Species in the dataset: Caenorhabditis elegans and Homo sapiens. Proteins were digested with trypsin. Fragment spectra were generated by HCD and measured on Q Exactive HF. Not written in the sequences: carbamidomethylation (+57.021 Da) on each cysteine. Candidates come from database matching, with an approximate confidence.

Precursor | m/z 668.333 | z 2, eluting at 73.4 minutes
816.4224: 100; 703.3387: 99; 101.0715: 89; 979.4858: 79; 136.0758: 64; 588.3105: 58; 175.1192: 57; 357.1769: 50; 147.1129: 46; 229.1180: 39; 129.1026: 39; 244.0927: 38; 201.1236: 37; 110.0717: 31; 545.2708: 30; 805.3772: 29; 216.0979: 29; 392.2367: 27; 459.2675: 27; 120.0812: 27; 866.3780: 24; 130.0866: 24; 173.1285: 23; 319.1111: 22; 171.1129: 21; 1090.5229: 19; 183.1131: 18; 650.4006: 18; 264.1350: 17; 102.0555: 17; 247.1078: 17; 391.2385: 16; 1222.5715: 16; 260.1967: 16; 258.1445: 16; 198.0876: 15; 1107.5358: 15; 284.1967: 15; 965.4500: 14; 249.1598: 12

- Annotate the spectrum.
  175.1192 is y1 | 459.2675 is y4 | 588.3105 is y5 | 703.3387 is y6 | 816.4224 is y7 | 979.4858 is y8 | 1107.5358 is y9 | 1222.5715 is y10 | 229.1180 is b2 | 357.1769 is b3 | 1090.5229 is y9-NH3 | 545.2708 is y9-H2O++ | 201.1236 is a2 | 171.1129 is internal AV | 216.0979 is internal DQ-CO | 244.0927 is internal DQ | 101.0715 is Q immonium | 102.0555 is E immonium | 136.0758 is Y immonium

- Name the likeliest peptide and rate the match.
    LDQYLDENAVR | almost certain

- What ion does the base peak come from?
  m/z 816.4224 is y7: the last 7 residues (LDENAVR), charge 1+.

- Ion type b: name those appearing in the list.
  b2 and b3.

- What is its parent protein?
  Transmembrane cell adhesion receptor mua-3 (mua-3, P34576, Caenorhabditis elegans), residues 3525 to 3535.

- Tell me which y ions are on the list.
  y1, y4, y5, y6, y7, y8, y9 and y10.